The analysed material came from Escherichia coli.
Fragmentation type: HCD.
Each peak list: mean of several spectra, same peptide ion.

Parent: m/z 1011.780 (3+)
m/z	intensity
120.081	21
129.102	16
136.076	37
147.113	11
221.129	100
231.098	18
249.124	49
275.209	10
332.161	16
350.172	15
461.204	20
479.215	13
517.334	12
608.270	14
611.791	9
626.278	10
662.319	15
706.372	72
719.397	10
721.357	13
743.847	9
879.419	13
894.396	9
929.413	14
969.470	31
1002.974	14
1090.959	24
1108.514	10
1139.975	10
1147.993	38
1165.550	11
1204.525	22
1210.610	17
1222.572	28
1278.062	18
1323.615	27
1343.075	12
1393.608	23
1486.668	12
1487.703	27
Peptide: TFTEFLNC[Carbamidomethyl]YANDAYTGGTQC[Carbamidomethyl]SDELKK (confidence 99%)
Elemental formula: C130H193N33O47S2
Calculated mass: 3032.3168 Da
Backbone bonds with an ion: 17 of 25
Stretches of unproven order: T1-F2, C8-Y9, A10-A13, T18-Q19, S21-D22, E23-L24
Fragment annotation:
a2: 221.129
b2: 249.124
y20++: 1147.993
imm Y: 136.076
y11: 1222.572
y12: 1323.615
y19++: 1090.959
y21++: 1204.525
imm F: 120.081
b4-H2O: 461.204
int TE: 231.098
y22++: 1278.062
y1-H2O: 129.102
b3-H2O: 332.161
b3: 350.172
y12++: 662.319
b5-H2O: 608.270
y17++: 929.413
y7: 879.419
b4: 479.215
b6-H2O: 721.357
y4: 517.334
y13: 1486.668
y1: 147.113
y10: 1165.550
b5: 626.278
y9: 1108.514
y2: 275.209
y6: 719.397
y11++: 611.791
y13++: 743.847